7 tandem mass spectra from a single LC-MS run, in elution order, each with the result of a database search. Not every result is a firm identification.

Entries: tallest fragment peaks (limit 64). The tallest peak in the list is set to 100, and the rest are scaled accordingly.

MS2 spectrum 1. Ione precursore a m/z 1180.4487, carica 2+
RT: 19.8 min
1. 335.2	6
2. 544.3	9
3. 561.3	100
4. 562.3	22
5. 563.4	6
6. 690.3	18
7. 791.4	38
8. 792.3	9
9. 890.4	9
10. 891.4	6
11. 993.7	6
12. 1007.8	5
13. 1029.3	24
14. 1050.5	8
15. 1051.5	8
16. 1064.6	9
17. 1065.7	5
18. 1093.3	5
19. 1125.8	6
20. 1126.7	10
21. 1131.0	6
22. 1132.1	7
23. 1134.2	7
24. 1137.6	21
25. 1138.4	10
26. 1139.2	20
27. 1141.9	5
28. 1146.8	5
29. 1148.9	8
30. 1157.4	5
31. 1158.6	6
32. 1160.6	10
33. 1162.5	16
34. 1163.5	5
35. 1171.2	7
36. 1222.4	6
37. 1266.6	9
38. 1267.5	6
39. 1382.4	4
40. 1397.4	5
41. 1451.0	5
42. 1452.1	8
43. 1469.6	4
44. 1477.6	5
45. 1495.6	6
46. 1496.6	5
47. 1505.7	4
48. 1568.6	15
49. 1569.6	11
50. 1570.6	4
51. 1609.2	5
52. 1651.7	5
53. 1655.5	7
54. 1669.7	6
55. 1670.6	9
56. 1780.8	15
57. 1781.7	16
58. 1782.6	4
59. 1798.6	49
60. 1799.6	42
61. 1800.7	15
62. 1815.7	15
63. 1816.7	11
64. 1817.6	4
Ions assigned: y(2) = 335.2; b(6) = 544.3; y(4) = 561.3; y(4) isotope = 562.3; y(5) = 690.3; y(6) = 791.4; y(6) isotope = 792.3; y(7) = 890.4; y(7) isotope = 891.4; y(17)++ = 1029.3; y(8) = 1050.5; y(18)++ = 1064.6; b(10) = 1093.3; y(9) = 1137.6; b(11) = 1222.4; y(10) = 1266.6; y(10) isotope = 1267.5; b(13) = 1469.6; y(12)-H2O = 1477.6; y(12) = 1495.6; y(12) isotope = 1496.6; b(14) = 1568.6; b(14) isotope = 1569.6; b(15)-H2O = 1651.7; y(13) = 1655.5; b(15) = 1669.7; b(16)-H2O = 1780.8; b(16) = 1798.6; b(16) isotope = 1799.6; y(14) = 1815.7; y(14) isotope = 1816.7
Peptide candidates:
* C[Carbamidomethyl]AAAGIC[Carbamidomethyl]C[Carbamidomethyl]NDESC[Carbamidomethyl]VTEPEC[Carbamidomethyl]R picked at isotope +1, probability 99%
Modifications: carbamidomethylation on C1, carbamidomethylation on C7, carbamidomethylation on C8, carbamidomethylation on C13 and carbamidomethylation on C19
Intensity explained: 67%
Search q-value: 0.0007
Source protein: Neurophysin 2 (AVP, P01182)
Neutral mass: 2358.883 Da (M+1 peak)
Order taken from the database: C1-A2, A4-I6, N9-D10, P17-E18, C19-R20

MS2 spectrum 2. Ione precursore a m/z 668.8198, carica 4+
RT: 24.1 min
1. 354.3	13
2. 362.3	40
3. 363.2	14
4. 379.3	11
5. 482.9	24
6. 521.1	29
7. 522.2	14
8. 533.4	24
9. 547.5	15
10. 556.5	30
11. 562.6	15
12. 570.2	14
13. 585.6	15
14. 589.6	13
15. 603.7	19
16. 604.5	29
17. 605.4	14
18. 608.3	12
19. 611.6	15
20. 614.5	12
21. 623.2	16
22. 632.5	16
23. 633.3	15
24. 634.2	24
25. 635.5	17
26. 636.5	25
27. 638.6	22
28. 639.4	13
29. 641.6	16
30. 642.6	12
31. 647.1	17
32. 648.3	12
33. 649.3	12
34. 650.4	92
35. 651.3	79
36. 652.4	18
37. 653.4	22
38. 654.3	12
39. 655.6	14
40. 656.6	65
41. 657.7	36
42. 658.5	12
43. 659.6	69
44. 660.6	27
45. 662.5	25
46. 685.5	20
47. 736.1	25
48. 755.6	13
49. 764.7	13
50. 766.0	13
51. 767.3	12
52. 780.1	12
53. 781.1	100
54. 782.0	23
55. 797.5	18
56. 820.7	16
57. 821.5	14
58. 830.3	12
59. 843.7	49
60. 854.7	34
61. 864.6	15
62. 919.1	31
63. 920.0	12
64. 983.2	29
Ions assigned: none
Peptide candidates: unassigned
Neutral mass: 2671.250 Da

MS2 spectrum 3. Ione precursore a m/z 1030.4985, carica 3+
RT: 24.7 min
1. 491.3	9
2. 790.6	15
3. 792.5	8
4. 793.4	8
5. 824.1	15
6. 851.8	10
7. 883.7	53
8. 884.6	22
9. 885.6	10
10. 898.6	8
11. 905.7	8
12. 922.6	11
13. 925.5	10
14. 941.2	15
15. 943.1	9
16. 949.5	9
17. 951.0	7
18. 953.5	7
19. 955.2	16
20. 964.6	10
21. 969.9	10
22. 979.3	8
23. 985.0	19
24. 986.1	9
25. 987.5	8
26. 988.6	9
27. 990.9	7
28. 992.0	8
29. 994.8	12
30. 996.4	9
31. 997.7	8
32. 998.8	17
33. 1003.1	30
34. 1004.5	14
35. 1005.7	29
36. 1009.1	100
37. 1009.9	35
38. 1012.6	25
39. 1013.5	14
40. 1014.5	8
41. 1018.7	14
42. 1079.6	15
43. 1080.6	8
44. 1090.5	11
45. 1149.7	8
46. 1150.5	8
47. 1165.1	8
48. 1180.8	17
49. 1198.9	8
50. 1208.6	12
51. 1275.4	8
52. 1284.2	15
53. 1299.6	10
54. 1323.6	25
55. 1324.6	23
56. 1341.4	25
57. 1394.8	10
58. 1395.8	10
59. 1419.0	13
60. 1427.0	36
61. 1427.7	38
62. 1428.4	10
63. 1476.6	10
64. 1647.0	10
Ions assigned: y(5) = 491.3; y(8) or b(16)++ = 790.6; b(8) = 792.5; y(17)++ = 883.7; y(9) = 905.7; y(18)++ = 941.2; b(19)++ = 955.2; b(10) = 964.6; y(19)++ = 1005.7; b(11) = 1079.6; b(11) isotope = 1080.6; y(11) = 1180.8; y(23)++ = 1198.9; b(12) = 1208.6; y(25)-H2O++ = 1275.4; y(25)++ = 1284.2; b(25)++ = 1299.6; b(13) = 1323.6; b(13) isotope = 1324.6; y(13) = 1394.8; y(13) isotope = 1395.8; y(28)++ = 1427.0; y(29)++ = 1476.6
Peptide candidates:
* HVGDLGNVTADEN[Deamidated]GKADVDM[Oxidation]KDSVISLSGK picked at isotope +1, probability 75%
Neutral mass: 3088.474 Da (M+1 peak)

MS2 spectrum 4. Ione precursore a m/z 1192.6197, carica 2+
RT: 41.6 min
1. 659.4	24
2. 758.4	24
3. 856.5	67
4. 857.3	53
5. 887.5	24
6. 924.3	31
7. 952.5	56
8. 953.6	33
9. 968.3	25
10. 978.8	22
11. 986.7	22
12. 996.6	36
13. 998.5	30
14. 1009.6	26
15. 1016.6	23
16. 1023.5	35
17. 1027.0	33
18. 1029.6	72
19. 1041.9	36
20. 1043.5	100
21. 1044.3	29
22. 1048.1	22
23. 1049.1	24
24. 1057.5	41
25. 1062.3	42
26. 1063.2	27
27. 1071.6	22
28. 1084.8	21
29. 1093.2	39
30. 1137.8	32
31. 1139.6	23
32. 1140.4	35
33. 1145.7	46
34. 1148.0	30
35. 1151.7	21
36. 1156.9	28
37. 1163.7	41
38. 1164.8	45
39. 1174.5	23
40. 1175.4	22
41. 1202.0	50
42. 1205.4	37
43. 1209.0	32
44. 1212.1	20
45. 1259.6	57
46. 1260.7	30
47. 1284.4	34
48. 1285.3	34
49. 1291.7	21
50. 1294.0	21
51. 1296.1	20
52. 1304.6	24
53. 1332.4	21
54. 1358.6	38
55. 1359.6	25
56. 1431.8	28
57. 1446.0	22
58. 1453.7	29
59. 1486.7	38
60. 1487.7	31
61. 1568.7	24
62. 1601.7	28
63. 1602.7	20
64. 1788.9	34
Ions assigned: y(7) = 952.5; y(7) isotope = 953.6; y(8) = 1023.5; y(11)-H2O = 1291.7; b(14) = 1431.8; y(13) = 1453.7; y(14) = 1568.7
Peptide candidates:
* KDVVFLIDGSQSAAPEFQYIR picked at isotope +1, probability 80%
Neutral mass: 2383.225 Da (M+1 peak)

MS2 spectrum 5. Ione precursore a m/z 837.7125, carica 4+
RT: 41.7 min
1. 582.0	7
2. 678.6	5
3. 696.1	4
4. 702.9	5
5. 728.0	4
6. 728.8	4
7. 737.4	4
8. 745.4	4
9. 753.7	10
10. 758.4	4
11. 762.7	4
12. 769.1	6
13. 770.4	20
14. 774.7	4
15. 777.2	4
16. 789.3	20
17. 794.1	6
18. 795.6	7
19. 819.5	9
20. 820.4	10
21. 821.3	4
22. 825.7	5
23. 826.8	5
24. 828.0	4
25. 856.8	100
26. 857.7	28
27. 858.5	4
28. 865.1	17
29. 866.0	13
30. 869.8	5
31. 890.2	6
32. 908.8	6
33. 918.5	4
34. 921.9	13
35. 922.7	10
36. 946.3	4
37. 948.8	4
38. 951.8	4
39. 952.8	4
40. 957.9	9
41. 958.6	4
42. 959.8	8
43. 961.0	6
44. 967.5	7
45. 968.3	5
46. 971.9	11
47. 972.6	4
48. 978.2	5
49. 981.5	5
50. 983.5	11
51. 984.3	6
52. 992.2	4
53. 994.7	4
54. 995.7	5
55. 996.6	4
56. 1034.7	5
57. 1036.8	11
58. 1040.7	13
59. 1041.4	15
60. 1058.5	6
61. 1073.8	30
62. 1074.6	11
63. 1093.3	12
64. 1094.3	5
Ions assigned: b(15)++ = 753.7; a(8) = 770.4; y(16)++ = 865.1; y(17)++ or y(26)+++ = 921.9; y(28)+++ = 983.5; y(19)++ = 1036.8; y(30)+++ = 1040.7; y(31)+++ = 1073.8; y(20)++ = 1093.3
Peptide candidates:
* KVGDALTLAVGHLDDLPGALSNLSDLHAHKLR picked at isotope +1, probability 98%
Modifications: none
Intensity explained: 23%
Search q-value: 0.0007
Neutral mass: 3346.821 Da (M+1 peak)
Order taken from the database: G3-D4, A5-H12, P17-R32

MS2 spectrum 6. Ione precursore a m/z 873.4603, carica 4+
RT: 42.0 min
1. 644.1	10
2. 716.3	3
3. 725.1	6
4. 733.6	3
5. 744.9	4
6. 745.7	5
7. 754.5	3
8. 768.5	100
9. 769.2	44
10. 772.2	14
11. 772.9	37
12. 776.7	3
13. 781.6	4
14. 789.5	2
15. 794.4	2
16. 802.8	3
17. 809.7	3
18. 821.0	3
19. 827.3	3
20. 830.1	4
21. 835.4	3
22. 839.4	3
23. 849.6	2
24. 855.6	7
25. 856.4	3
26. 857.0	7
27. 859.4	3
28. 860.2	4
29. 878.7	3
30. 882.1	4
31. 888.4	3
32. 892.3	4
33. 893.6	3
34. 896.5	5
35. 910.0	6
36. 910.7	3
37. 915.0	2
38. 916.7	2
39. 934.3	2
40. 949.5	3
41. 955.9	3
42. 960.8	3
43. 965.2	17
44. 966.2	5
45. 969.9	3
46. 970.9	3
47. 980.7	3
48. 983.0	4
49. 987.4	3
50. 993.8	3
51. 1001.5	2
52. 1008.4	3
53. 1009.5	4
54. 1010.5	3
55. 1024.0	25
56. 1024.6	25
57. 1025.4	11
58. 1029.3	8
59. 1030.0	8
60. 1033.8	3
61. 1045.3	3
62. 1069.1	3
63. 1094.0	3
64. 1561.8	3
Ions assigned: y(7) = 892.3; y(17)++ = 965.2; b(18)++ = 1030.0; b(19)++ = 1094.0; b(13) = 1561.8
Peptide candidates:
* LIDEVIEDTRYTLPLTEGKPNVTM[Oxidation]LDTQIR picked at isotope +1, probability 95%
Modifications: oxidation on M24
Intensity explained: 7%
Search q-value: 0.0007
Source protein: Myoferlin (MYOF, A0A9L0RZW6)
Neutral mass: 3489.812 Da (M+1 peak)
Order taken from the database: L1-L13, P14-G18, P20-T23, M24-R30

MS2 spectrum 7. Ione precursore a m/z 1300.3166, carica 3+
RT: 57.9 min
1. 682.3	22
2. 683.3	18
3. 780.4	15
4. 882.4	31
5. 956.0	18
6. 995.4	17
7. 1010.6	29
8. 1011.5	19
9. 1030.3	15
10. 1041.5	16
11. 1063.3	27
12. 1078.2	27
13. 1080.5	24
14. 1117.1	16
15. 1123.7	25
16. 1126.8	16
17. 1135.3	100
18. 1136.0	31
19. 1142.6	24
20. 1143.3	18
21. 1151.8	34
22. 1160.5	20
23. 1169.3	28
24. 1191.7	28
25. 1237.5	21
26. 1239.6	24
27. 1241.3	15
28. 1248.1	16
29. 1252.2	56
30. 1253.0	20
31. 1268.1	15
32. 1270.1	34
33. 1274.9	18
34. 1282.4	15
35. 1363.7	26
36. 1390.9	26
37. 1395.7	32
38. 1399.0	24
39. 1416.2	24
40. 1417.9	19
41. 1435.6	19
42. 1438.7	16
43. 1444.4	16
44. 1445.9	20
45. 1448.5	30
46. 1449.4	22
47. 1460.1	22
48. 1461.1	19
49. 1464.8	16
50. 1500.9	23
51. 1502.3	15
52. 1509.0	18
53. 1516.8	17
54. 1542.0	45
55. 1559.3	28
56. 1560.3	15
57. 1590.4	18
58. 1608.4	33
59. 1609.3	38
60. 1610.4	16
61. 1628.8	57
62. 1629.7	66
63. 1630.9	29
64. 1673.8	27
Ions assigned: y(5) = 682.3; y(7) = 882.4; y(8) = 1010.6; y(8) isotope = 1011.5; y(18)++ = 1030.3; b(18)++ = 1063.3; y(9) = 1123.7; y(20)++ = 1135.3; y(29)+++ = 1142.6; y(21)++ = 1191.7; y(22)++ = 1270.1; y(12) = 1395.7; y(24)++ = 1399.0; b(25)++ = 1444.4; y(25)++ = 1448.5; b(28)++ = 1608.4; b(13) = 1628.8; b(13) isotope = 1629.7; y(14) = 1673.8
Peptide candidates:
* DIEDETLWVEERLPLAQSVDYGTNLQTVQLFM[Oxidation]K picked at isotope +2, probability 80%
* DIEDETLWVEERLPLAQ[Deamidated]SVDYGTNLQTVQLFM[Oxidation]K picked at isotope +1, probability 10%
Either deamidation, or the instrument picked a heavier isotope.
Source protein: Spectrin beta chain (SPTB, A0A3Q2HTV6)
Neutral mass: 3897.928 Da (M+2 peak)

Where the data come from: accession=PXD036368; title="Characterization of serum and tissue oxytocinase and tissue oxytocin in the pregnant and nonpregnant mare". In terms of species, the sample is from Equus caballus. Tissue homogenized in RIPA buffer, SDS-PAGE, gel bands excised, in-gel trypsin digestion; nanoLC on PepMap C18 with a 60 min gradient, Orbitrap Fusion positive mode, DDA with CID ion-trap MS/MS. The sample was digested using trypsin. MS used: Orbitrap Fusion. Fragments were measured at unit resolution, so match them within 0.5 m/z.